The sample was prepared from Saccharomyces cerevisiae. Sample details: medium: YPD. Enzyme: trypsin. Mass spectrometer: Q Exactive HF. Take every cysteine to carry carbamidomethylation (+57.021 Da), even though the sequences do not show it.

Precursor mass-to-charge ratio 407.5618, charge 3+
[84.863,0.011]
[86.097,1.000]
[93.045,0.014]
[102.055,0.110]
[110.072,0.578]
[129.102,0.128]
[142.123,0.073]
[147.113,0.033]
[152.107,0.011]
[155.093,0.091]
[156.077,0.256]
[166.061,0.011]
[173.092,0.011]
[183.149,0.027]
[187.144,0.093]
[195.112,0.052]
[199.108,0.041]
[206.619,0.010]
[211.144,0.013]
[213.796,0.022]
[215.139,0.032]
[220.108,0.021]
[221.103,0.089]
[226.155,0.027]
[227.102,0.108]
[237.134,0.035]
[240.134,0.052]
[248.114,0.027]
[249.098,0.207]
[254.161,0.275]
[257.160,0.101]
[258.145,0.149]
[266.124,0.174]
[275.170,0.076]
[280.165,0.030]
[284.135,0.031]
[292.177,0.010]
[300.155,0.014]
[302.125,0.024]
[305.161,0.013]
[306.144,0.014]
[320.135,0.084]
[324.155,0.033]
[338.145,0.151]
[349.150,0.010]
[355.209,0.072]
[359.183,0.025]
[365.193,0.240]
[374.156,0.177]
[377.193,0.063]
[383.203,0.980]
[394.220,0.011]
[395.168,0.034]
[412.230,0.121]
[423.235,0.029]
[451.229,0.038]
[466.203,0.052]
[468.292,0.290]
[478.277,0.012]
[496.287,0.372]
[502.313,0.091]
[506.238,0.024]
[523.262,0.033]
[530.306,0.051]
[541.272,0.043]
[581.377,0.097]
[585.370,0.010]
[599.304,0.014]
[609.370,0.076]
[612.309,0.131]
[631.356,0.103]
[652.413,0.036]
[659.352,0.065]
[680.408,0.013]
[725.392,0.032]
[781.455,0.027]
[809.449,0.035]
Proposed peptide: RPEILAEHQK, 99%
Modifications: none
Molecular formula: C53H89N17O16
Calculated mass: 1219.6673 Da
Mass error: -3.1 ppm
Intensity explained: 76%
Backbone bonds with an ion: 8 of 9
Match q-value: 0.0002
Protein match: Fructose-bisphosphate aldolase (FBA1, P14540)
Organism: Saccharomyces cerevisiae
Precursor neutral mass: 1219.664 Da
Cleavage: one end was not made by the enzyme
Order not shown by the fragments: R1-P2
What each peak is: Imm-L/I at 86.097, Imm-E at 102.055, Imm-H at 110.072, y1-H2O at 129.102, y1 at 147.113, int PE-CO at 199.108, y3 2+ at 206.619, int PE at 227.102, b2-NH3 at 237.134, b4-NH3 2+ at 240.134, b2 at 254.161, y2-H2O at 257.160, y2-NH3 at 258.145, int HQ at 266.124, y2 at 275.170, y7 3+ at 280.165, int AEH-H2O at 320.135, int AEH at 338.145, a3 at 355.209, b3-H2O at 365.193, b3 at 383.203, y3-H2O at 394.220, int EHQ at 395.168, y3 at 412.230, int LAEH at 451.229, int AEHQ at 466.203, a4 at 468.292, b4-H2O at 478.277, b4 at 496.287, y4-H2O at 523.262, y4 at 541.272, a5 at 581.377, b5 at 609.370, y5 at 612.309, a6 at 652.413, b6 at 680.408, y6 at 725.392, a7 at 781.455, b7 at 809.449